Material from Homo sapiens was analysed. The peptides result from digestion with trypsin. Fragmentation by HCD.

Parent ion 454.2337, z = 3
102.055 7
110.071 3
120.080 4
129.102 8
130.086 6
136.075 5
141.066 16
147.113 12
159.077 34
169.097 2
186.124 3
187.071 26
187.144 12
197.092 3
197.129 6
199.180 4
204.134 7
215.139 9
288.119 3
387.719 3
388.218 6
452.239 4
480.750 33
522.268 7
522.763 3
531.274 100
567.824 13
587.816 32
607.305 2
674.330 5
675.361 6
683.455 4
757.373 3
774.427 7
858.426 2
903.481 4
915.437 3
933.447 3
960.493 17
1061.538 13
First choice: GELTGEVRMPSGK 0.50; alternatively GEITGEVRMPSGK 0.50
I/L variants: identical fragment masses.
Precursor neutral mass: 1359.679 Da
Annotated peaks (top candidate):
147.113: y1
204.134: y2
388.218: y4
675.361: y6
774.427: y7
387.719: y7++
452.239: y8++
960.493: y9
480.750: y9++
1061.538: y10
531.274: y10++
587.816: y11++
187.071: b2
129.102: y1-H2O
130.086: y1-NH3
186.124: y2-H2O
522.268: y10-H2O++
522.763: y10-NH3++
159.077: a2
187.144: LT-CO internal
197.129: LT-H2O internal
215.139: LT internal
288.119: TGE internal
102.055: imm. E